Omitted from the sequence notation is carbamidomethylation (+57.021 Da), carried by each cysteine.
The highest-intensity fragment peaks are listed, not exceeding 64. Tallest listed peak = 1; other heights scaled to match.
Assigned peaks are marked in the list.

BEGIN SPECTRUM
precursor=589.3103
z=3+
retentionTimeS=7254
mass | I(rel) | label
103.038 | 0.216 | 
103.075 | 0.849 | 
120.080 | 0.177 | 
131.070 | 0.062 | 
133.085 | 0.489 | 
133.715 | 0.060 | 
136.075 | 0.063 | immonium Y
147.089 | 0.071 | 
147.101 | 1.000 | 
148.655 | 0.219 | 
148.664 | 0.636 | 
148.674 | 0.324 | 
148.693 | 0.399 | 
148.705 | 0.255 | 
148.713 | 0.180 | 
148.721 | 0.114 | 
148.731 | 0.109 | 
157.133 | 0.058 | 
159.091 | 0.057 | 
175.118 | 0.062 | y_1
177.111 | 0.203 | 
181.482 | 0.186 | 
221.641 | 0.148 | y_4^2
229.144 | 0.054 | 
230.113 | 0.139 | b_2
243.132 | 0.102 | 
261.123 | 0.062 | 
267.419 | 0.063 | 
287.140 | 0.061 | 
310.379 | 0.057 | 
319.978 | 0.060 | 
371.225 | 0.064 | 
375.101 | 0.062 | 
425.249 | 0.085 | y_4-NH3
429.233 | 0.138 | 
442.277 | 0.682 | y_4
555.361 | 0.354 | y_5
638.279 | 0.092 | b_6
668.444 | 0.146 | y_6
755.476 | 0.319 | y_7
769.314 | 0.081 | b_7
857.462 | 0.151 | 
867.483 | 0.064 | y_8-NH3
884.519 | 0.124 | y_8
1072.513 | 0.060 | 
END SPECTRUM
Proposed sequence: TQYSSAMLESLLPGIR
Match confidence: 99%
Mods: none
Formula: C77H128N20O25S
Error: +0.6 ppm
Cleavages seen: 9 of 15
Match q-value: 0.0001
Protein: Puromycin-sensitive aminopeptidase (NPEPPS, P55786)
Protein positions: 591-606
Organism: Homo sapiens
Neutral mass: 1764.909 Da

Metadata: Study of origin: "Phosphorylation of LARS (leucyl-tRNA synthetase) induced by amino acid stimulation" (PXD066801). organism=Homo sapiens. HEK293T cells transfected with FLAG-LARS; RIPA lysis, anti-FLAG resin pull-down, SDS-PAGE, in-gel trypsin digestion of LARS band, graphite desalting; label-free LC-MS/MS on Orbitrap Eclipse. Experimental condition: strain: HEK293T; material: cells; genotype: overexpression of FLAG-tagged LARS; extract: anti-FLAG affinity purification, in-gel digest of LARS band. The sample was digested using trypsin. Instrument of acquisition: Orbitrap Eclipse.